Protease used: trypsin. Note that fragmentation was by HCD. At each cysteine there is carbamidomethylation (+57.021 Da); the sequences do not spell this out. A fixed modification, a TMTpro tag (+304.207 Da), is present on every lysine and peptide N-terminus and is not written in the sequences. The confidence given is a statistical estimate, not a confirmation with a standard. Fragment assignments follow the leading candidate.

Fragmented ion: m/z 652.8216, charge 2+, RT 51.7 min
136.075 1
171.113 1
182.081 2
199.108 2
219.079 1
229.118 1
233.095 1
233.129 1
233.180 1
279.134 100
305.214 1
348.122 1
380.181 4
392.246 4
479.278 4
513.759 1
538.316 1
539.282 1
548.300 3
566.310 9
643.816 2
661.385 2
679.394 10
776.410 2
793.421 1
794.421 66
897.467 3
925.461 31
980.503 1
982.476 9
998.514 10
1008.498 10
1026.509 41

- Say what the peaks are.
  182.081 y1; 279.134 y2; 380.181 y3; 392.246 b1; 479.278 b2; 566.310 b3; 679.394 b4; 794.421 b5; 925.461 b6; 1026.509 b7; 548.300 b3-H2O; 661.385 b4-H2O; 776.410 b5-H2O; 1008.498 b7-H2O; 538.316 a3; 897.467 a6; 998.514 a7; 643.816 precursor-H2O^2+; 171.113 TP-CO internal; 199.108 TP internal; 229.118 LD internal; 233.095 MT internal; 348.122 DMT internal; 136.075 imm Y; 305.214 cleaved tag

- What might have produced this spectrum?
  - SSSLDMTPY - secure